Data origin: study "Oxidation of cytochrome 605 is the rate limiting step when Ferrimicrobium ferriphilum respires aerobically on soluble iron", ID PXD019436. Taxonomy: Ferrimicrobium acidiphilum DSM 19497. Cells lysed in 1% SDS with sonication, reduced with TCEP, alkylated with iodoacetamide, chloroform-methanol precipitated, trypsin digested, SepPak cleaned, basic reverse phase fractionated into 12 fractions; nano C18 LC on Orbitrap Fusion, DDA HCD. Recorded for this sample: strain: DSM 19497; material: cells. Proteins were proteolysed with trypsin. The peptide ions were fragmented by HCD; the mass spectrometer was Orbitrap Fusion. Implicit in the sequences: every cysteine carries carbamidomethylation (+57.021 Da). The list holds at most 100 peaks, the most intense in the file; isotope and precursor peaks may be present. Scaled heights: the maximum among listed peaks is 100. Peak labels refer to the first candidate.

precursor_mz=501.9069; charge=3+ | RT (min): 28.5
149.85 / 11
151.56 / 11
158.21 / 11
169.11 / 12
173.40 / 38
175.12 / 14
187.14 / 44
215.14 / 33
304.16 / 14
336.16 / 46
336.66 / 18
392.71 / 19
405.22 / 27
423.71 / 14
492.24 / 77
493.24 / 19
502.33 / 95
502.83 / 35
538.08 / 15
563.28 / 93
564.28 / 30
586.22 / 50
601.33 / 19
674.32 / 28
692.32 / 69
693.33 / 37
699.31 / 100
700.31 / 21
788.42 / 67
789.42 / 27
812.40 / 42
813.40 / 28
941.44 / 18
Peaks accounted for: 175.12 y1+, 304.16 y2+, 405.22 y3+, 492.24 y4+, 563.28 y5+, 564.28 y5+ isotope, 586.22 b5+, 674.32 y6-H2O+, 692.32 y6+, 693.33 y6+ isotope, 699.31 b6+, 700.31 b6+ isotope, 812.40 b7+, 813.40 b7+ isotope, 941.44 b8+
Best candidate: GFDHEILEASTQ[+0.9840]R - 0.99
PTMs: deamidation on Q12 | Monoisotopic mass: 1502.7001 Da | Mass error: -0.8 ppm | Share of listed intensity explained: 55% | Backbone bonds with an ion: 8 of 12 | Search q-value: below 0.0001 | Order taken from the database: G1-E5